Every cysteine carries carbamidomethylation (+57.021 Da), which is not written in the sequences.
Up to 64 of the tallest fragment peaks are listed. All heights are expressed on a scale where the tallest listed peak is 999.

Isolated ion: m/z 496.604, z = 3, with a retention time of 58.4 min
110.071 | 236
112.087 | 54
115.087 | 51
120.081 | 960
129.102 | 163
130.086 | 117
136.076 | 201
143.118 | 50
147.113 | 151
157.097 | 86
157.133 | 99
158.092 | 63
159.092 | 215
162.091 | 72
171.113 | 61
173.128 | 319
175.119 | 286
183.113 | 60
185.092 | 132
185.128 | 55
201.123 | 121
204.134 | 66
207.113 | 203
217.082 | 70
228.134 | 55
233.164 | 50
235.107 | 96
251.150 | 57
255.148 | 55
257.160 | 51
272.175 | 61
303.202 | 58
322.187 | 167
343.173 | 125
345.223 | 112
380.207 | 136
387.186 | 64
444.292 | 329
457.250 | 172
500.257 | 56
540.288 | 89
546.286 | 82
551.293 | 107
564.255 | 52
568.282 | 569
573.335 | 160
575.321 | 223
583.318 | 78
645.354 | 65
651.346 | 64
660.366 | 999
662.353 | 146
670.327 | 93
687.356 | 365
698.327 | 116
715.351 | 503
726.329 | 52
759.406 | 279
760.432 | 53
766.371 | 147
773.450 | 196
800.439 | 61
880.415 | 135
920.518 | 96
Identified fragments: 175.119: y1 +R, 345.223: y3 +AV, 444.292: y4 +V, 573.335: y5 +E, 660.366: y6 +S, 773.450: y7 +I, 920.518: y8 +F, 343.173: b3 +REG, 568.282: b5 +PQ, 715.351: b6 +F, 158.092: y1-NH3, 257.160: y2-NH3, 698.327: b6-NH3, 540.288: a5, 687.356: a6, 143.118: int VA-CO, 171.113: int VA, 173.128: int IS-CO, 183.113: int IS-H2O, 201.123: int IS, 217.082: int SE, 387.186: int SEVA, 112.087: imm(R-NH3), 120.081: imm(F)
Possible peptides:
1. REGPQFISEVAVR (near certain)
Modifications: none; Molecular formula: C65H106N20O20; Theoretical neutral mass: 1486.7892 Da; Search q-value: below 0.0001; Protein match: ER membrane protein complex subunit 6 (emc6, A0A8P4GTK0); Position in protein: 8-20; Taxon: Dicentrarchus labrax; Observed mass: 1486.790 Da; Stretches of unproven order: R1-G3, P4-Q5, A11-V12

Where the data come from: Material from Dicentrarchus labrax was analysed. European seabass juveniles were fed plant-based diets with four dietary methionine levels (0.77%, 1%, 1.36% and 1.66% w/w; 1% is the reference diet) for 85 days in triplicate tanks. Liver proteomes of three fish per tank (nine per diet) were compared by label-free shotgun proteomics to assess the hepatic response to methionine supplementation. Sample details: material: liver; time: 85 days of feeding. Digest: trypsin. Data were collected on Q Exactive.